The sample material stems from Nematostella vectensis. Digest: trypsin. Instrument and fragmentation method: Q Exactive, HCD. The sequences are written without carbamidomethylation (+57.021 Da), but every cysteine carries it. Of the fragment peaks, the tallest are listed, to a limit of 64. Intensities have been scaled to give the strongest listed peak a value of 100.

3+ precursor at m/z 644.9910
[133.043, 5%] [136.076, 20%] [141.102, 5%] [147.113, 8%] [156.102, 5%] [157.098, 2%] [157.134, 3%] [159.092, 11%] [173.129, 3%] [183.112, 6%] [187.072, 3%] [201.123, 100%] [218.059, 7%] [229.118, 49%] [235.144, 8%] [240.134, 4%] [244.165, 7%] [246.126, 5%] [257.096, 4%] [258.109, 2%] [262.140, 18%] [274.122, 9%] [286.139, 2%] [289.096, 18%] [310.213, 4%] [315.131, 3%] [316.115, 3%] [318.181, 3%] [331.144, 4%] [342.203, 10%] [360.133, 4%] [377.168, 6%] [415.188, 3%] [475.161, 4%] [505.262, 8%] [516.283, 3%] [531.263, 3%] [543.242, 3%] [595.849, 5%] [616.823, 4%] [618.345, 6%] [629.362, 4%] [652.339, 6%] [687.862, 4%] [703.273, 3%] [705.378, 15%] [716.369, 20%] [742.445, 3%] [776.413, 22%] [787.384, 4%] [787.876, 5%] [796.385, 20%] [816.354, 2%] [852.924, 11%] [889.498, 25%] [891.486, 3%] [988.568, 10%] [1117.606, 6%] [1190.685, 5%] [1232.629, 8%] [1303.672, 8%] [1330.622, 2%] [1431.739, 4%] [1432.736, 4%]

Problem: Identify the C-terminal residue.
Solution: K, that is, lysine.

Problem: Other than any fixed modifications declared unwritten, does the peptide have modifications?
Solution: None.

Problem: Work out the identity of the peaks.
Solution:
ion	m/z
y1 +K	147.113
y2 +D	262.140
y3 +D	377.168
y4 +K	505.262
y5 +L	618.345
y6 +S	705.378
y7 +A	776.413
y8 +L	889.498
y9 +V	988.568
y10 +E	1117.606
y11 +D	1232.629
y11++	616.823
y12 +A	1303.672
y12++	652.339
y13++ +A	687.862
y14 +G	1431.739
y14++	716.369
y15++ +C	796.385
y15+++	531.263
y16++ +L	852.924
b2 +DI	229.118
b3 +L	342.203
b8	816.354
y15-H2O++	787.384
y15-NH3++	787.876
a2	201.123
int AD	187.072
int CG	218.059
int LC-CO	246.126
int AAD	258.109
int LC	274.122
int CGA	289.096
int GAAD	315.131
int ADE	316.115
int LCG	331.144
int CGAA	360.133
Imm-C(cam)	133.043
y14 13C	1432.736

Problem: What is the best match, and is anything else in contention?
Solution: DILCGAADEVLASLKDDK
Confidence: 0.99